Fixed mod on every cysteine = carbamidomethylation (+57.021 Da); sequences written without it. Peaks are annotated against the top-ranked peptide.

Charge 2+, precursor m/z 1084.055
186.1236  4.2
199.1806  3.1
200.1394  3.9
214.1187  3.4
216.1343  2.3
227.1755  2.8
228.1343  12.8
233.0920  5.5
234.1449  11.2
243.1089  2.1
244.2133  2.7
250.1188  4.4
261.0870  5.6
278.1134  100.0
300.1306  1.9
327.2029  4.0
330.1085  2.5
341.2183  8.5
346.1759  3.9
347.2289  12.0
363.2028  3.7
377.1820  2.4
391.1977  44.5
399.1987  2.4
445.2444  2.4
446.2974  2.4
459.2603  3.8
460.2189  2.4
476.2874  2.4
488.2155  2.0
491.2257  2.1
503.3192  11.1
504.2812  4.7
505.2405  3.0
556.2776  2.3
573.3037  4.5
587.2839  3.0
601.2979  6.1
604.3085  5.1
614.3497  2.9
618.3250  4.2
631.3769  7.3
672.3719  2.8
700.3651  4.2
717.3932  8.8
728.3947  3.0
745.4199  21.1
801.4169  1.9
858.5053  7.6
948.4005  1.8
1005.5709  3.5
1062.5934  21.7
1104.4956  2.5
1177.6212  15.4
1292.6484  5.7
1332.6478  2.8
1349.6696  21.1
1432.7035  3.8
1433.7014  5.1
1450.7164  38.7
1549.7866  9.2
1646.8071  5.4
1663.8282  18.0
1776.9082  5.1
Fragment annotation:
186.12,internal-NV-CO
199.18,internal-II-CO
200.14,internal-NI-CO
214.12,internal-NV
216.13,y2-H2O+
227.18,internal-II
228.13,internal-NI
234.14,y2+
243.11,internal-NQ
250.12,a2+
261.09,b2-NH3+
278.11,b2+
300.13,internal-NQG
327.20,internal-INV
341.22,internal-NII
347.23,y3+
363.20,a3+
391.20,b3+
399.20,internal-NQGV
446.30,y4+
476.29,a4+
503.32,y5+
504.28,b4+
601.30,b5-NH3+
614.35,y6-NH3+
618.33,b5+
631.38,y6+
700.37,b6-NH3+
717.39,b6+
728.39,y7-NH3+
745.42,y7+
801.42,b7-NH3+
858.51,y8+
1005.57,y9+
1062.59,y10+
1177.62,y11+
1292.65,y12+
1332.65,y13-NH3+
1349.67,y13+
1432.70,y14-H2O+
1433.70,y14-NH3+
1450.72,y14+
1549.79,y15+
1663.83,y16+
1776.91,y17+
Possible sequences:
#1 YNIINVTGDN[Deamidated]GFINQGVLSK [near certain, 99%]
Mods: deamidation on N10
Molecular formula: C96H151N25O32
Explained intensity: 89%
Cleavages seen: 17 of 19
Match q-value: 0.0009
Organism: Entamoeba histolytica
Measured neutral mass: 2166.095 Da
Order not shown by the fragments: Y1-N2, S19-K20

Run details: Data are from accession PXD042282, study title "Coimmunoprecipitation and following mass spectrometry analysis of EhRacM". Sample source (organism): Entamoeba histolytica HM-1:IMSS. Experimental condition: strain: HM-1:IMSS; material: trophozoites; genotype: HA-EhRacM overexpression; treatment: DSP crosslinking; medium: BIS medium; extract: anti-HA co-immunoprecipitation eluate. The digest was prepared with trypsin. Measured on Orbitrap Fusion Lumos.